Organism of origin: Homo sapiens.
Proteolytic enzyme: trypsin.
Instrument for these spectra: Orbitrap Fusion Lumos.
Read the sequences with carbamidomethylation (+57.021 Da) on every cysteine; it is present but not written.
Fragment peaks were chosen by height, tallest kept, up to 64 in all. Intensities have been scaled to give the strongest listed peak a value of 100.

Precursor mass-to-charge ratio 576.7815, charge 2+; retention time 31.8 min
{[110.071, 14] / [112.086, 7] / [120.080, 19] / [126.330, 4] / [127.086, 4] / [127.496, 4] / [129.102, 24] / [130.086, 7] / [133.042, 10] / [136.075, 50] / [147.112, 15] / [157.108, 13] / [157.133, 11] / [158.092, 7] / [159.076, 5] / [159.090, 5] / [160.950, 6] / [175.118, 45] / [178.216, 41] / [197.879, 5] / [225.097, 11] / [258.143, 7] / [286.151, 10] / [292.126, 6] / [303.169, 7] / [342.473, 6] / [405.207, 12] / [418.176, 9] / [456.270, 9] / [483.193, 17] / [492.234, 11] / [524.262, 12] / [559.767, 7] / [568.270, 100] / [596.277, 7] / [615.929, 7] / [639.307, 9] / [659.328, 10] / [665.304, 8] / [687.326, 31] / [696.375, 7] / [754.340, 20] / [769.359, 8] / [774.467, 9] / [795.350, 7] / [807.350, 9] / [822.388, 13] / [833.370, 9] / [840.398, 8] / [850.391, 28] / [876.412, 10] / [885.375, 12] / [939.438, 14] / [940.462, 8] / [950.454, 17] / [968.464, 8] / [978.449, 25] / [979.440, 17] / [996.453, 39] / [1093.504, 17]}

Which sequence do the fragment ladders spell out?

From precursor m/z 576.7815 and charge 2+, the neutral mass comes to 1151.548 Da.

Series: y; read from: C-terminus; start: water plus a proton (19.018):
y1 175.118: +156.100 = R
y? 939.438: +764.320 = a gap, not read here
y? 996.453: +57.015 = G
Remainder from the last y ion to MH+: 156.10 = R

The b series goes from the N-terminus, and its starting value is a proton (1.007):
b? 524.262: +523.255 = a gap, not read here
b? 687.326: +163.064 = Y
b? 850.391: +163.065 = Y
b? 978.449: +128.058 = Q
Going from the last b ion to the whole peptide (MH+ minus water): 156.10 = R

Given the precursor mass, the b ion at 524.262 and the y ion at 939.438 break bonds that are 310.14 apart: a gap that fits F + Y (order open)

These singly charged ions give only part of the sequence: RG[310.14]YYQR.

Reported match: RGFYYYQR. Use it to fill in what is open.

310.14: FY, 310.132 by calculation
Whole peptide: calculated 1151.551 Da, measured 1151.548.

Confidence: high, 99%
Fragment ions:
  175.118 y1
  939.438 y6
  996.453 y7
  524.262 b4
  687.326 b5
  850.391 b6
  978.449 b7
  157.108 y1-H2O
  158.092 y1-NH3
  286.151 y2-NH3
  979.440 y7-NH3
  833.370 b6-NH3
  659.328 a5
  950.454 a7
  568.270 prec-NH3^2+
  112.086 Imm-R-NH3
  120.080 Imm-F
  136.075 Imm-Y